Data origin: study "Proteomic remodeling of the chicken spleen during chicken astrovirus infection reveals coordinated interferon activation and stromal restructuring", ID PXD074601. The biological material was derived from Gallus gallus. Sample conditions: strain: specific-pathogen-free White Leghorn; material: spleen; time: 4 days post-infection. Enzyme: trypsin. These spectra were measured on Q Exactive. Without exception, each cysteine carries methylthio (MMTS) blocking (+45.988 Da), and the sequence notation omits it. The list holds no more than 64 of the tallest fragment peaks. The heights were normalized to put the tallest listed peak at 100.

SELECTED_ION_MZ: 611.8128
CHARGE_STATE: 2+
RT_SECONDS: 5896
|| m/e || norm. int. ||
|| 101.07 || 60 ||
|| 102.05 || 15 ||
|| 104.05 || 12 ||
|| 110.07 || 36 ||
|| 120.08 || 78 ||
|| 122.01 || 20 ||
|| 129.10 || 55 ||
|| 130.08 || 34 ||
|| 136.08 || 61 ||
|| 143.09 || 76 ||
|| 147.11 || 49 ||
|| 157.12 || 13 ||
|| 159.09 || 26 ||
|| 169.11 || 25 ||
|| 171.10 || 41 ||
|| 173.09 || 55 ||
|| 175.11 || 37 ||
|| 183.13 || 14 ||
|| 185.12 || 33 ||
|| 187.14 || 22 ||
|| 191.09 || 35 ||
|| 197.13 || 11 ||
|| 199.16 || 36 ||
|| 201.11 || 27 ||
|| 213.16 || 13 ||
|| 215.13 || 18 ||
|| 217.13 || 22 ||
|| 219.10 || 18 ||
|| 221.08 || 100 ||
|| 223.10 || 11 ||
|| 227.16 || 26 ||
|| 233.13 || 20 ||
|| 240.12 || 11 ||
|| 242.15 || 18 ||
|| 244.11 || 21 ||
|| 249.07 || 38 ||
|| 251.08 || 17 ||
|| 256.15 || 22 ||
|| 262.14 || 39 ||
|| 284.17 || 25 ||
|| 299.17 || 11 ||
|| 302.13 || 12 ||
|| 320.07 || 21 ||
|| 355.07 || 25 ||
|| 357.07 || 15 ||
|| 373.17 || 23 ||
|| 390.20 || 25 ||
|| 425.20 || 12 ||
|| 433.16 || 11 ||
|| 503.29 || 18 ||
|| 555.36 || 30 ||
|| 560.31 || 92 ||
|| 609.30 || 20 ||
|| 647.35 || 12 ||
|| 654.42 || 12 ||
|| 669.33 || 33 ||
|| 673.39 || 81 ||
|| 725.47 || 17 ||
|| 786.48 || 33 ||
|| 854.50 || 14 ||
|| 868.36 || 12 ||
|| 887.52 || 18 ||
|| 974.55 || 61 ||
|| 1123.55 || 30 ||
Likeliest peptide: VCSTLLGLQDK, probability 99%
Calculated mass: 1221.6097 Da | Protein match: Triokinase/FMN cyclase (TKFC, A0A8V0ZBY4) | Taxon: Gallus gallus | Observed mass: 1221.611 Da
Peak labels:
ion	m/z
imm Q	101.07
y1+	147.11
a2+	221.08
b2+	249.07
y2+	262.14
GLQ internal	299.17
y3-NH3+	373.17
y3+	390.20
y4+	503.29
y5+	560.31
y6+	673.39
y7+	786.48
y8+	887.52
y9+	974.55
y10+	1123.55